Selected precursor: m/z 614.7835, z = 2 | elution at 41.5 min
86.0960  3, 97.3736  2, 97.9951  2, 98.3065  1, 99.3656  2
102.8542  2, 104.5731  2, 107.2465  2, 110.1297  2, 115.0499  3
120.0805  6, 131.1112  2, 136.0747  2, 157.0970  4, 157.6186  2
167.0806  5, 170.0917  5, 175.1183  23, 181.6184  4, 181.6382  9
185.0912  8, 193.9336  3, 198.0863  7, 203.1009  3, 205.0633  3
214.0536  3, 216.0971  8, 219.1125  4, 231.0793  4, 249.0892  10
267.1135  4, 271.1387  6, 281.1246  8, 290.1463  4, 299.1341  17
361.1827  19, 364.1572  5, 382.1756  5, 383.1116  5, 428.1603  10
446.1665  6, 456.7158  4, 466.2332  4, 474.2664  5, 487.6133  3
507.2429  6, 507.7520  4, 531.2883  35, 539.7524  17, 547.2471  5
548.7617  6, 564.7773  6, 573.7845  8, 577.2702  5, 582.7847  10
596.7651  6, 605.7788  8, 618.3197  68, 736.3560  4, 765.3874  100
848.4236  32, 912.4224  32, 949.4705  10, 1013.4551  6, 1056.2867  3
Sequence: GGTTM[+15.9949]FSGIADR (0.99)
PTMs: oxidation on M5
Calculated monoisotopic mass: 1227.5554 Da
Precursor error: -2.4 ppm
Backbone bonds with an ion: 10 of 11
Fragment assignments: 86.0960 -> imm(L/I), 115.0499 -> b2, 120.0805 -> imm(F), 175.1183 -> y1, 185.0912 -> internal-TT-H2O, 198.0863 -> b3-H2O, 203.1009 -> internal-TT, 216.0971 -> b3, 231.0793 -> internal-TM[+15.9949]-H2O, 249.0892 -> internal-TM[+15.9949], 290.1463 -> y2, 299.1341 -> b4-H2O, 361.1827 -> y3, 446.1665 -> b5-H2O, 456.7158 -> y8++, 474.2664 -> y4, 507.2429 -> y9++, 531.2883 -> y5, 547.2471 -> b6-CH4SO, 548.7617 -> y10-H2O++, 577.2702 -> y11-H2O++, 582.7847 -> precursor-CH4SO++, 605.7788 -> precursor-H2O++, 618.3197 -> y6, 765.3874 -> y7, 848.4236 -> y8-CH4SO, 912.4224 -> y8, 949.4705 -> y9-CH4SO

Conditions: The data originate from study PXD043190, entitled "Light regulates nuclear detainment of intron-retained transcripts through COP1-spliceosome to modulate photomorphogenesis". The material is from Arabidopsis thaliana. Digested with trypsin. The measurements used Orbitrap Fusion as the mass spectrometer and HCD for fragmentation.